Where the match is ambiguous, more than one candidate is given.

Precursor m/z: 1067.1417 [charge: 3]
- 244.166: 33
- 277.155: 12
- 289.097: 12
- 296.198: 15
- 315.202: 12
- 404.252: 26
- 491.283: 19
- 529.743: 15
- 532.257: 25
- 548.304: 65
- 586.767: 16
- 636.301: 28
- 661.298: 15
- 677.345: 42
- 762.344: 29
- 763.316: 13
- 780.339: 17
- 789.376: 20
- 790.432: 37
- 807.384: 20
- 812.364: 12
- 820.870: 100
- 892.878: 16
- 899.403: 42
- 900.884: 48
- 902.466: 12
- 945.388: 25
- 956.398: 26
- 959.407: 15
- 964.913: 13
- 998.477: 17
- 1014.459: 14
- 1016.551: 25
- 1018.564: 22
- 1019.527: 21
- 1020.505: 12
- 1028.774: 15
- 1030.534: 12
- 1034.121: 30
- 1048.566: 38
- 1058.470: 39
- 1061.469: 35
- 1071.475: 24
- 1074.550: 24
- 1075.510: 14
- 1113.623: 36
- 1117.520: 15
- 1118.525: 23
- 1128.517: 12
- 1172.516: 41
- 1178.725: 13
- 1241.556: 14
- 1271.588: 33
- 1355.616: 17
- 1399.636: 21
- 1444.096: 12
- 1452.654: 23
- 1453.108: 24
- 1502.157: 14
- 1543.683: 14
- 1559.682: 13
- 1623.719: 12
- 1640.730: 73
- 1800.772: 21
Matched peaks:
  244.166 y2+
  315.202 y3+
  532.257 y5+
  661.298 y6+
  762.344 y7+
  899.403 y8+
  998.477 y9+
  1241.556 y11+
  1355.616 y12+
  1543.683 y14+
  1640.730 y15+
  820.870 y15++
  1800.772 y16+
  900.884 y16++
  964.913 y17++
  1014.459 y18++
  1071.475 y19++
  1502.157 y26++
  1034.121 y27+++
  296.198 b3+
  945.388 b8+
  1058.470 b9+
  1172.516 b10+
  1271.588 b11+
  1399.636 b12+
  1559.682 b13+
  1623.719 y15-NH3+
  812.364 y15-NH3++
  956.398 y17-NH3++
  1444.096 y25-NH3++
  1061.469 p-NH3+++
  289.097 int. C(cam)Q
Putative IDs:
  VPVSC(cam)C(cam)QNINVQC(cam)PSTNNEVHTEGC(cam)APK (moderate, 75%)
  PVVSC(cam)C(cam)QNINVQC(cam)PSTNNEVHTEGC(cam)APK (very low, 20%)

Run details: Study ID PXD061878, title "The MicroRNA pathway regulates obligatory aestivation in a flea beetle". The analysed material came from Psylliodes chrysocephalus. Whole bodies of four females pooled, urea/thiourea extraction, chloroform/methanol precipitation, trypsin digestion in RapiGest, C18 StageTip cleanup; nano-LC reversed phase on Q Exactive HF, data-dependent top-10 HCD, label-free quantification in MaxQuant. Sample conditions: material: whole body, adult females (pool of 4). Digest: trypsin. Which fragmentation method? HCD.